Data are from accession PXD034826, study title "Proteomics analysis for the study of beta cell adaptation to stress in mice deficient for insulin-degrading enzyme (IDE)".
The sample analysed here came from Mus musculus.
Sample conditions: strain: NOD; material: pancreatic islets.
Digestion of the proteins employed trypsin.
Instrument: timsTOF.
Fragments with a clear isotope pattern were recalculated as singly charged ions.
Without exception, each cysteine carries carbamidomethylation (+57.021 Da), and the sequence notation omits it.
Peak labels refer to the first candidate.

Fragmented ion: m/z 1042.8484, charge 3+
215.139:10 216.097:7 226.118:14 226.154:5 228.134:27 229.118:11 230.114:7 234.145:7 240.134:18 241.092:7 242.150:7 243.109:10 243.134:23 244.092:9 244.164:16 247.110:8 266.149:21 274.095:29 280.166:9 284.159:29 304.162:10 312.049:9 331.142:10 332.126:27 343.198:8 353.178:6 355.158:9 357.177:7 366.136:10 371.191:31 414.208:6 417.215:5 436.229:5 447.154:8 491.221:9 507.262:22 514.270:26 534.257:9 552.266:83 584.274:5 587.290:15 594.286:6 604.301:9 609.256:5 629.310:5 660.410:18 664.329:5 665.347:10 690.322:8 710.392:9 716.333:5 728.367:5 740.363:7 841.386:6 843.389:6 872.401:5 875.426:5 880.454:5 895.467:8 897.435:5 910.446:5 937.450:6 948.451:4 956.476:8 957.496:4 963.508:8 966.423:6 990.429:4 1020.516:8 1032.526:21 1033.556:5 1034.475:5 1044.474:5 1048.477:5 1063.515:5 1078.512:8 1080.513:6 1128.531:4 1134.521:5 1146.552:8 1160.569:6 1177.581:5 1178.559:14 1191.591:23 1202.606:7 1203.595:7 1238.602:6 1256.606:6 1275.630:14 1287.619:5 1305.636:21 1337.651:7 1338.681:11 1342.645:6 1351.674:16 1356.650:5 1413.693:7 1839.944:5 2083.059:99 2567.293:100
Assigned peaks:
331.142 b3
417.215 y4
514.270 y5
710.392 y7
875.426 y16^2
895.467 y9
948.451 y17-NH3^2
1032.526 y10
1160.569 y11
1275.630 y12
2083.059 y19
Leading candidate: ICGLDPSSTLGIYFEVVN[+0.9840]QHNAPVPQGGR, moderate; else ICGLDPSSTLGIYFEVVNQ[+0.9840]HNAPVPQGGR, very weak
From protein: Protein transport protein Sec23B (Sec23b, Q9D662) | Protein positions: 450-478 | Species: Mus musculus | Measured neutral mass: 3125.523 Da